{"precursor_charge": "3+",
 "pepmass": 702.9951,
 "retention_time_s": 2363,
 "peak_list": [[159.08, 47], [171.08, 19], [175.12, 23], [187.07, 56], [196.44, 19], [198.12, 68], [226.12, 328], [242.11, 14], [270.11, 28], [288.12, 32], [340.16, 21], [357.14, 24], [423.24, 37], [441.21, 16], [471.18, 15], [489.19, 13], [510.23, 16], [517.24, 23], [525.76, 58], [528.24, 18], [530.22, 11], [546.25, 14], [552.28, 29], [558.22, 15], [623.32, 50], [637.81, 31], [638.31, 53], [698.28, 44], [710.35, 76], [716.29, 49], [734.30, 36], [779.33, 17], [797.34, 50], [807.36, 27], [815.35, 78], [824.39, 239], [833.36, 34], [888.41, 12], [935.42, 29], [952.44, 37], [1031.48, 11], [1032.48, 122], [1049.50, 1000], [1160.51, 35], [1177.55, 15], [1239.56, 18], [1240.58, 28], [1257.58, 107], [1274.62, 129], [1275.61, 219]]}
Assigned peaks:
* 175.12 = y1
* 423.24 = y3
* 552.28 = y4
* 623.32 = y5
* 710.35 = y6
* 824.39 = y7
* 952.44 = y8
* 1049.50 = y9
* 1177.55 = y10
* 1274.62 = y11
* 637.81 = y11++
* 187.07 = b2
* 288.12 = b3
* 489.19 = b6
* 734.30 = b9
* 833.36 = b10
* 807.36 = y7-NH3
* 935.42 = y8-NH3
* 1031.48 = y9-H2O
* 1032.48 = y9-NH3
* 1257.58 = y11-NH3
* 270.11 = b3-H2O
* 357.14 = b4-H2O
* 471.18 = b6-H2O
* 558.22 = b7-H2O
* 716.29 = b9-H2O
* 815.35 = b10-H2O
* 159.08 = a2
* 198.12 = int. PQ-CO
* 226.12 = int. PQ
* 340.16 = int. PQN
Matches:
1. DATSGGSTGVPQPQNSAETFR 0.99
Chemical formula: C86H135N27O35; Share of listed intensity explained: 80%; Bond coverage: 14 of 20; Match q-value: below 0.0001; Taxon: Sordaria macrospora; Neutral mass: 2105.963 Da; Order not fixed by the main ion series: D1-A2, S4-G6, S7-G9, T19-F20

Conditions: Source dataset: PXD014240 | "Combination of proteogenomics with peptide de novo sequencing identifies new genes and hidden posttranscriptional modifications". The biological material was derived from Sordaria macrospora. Recorded for this sample: strain: R19027 (wild type); genotype: wild type; genome: PRJNA391581; material: mycelium; time: 7 days; medium: BMM liquid medium; method: trypsin digestion, pH 8. The sample was digested using trypsin.